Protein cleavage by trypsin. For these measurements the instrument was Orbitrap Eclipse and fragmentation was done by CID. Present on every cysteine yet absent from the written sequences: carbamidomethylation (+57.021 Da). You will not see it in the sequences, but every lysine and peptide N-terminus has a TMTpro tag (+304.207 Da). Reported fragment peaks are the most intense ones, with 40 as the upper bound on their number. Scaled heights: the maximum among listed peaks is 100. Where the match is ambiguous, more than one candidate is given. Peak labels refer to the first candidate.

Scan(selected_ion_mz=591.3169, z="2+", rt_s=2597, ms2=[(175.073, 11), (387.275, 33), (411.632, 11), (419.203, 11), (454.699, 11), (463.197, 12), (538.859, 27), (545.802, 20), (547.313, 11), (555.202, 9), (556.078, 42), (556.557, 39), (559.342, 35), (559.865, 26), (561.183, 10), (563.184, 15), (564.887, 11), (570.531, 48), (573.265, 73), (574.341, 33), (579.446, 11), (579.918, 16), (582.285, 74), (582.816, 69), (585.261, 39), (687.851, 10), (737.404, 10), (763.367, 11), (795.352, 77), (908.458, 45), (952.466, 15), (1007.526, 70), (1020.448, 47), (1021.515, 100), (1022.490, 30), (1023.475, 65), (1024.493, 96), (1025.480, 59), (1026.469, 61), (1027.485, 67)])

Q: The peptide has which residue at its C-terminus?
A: Arginine, R.

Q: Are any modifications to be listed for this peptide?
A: The answer is no.

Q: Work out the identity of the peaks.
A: y3 = 387.275, b5 = 908.458, b6 = 1007.526, parent-17(2+) = 582.816

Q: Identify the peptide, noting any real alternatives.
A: NSCELVR
Certainty: secure, 99%
Runners-up: none close

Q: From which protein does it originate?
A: Molybdopterin-dependent oxidoreductase (J4032_11405, A0ABY3WHK7), residues 576 to 582 (other genes whose proteins hold it: 1).

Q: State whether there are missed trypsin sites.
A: Zero.

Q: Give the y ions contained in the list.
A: y3.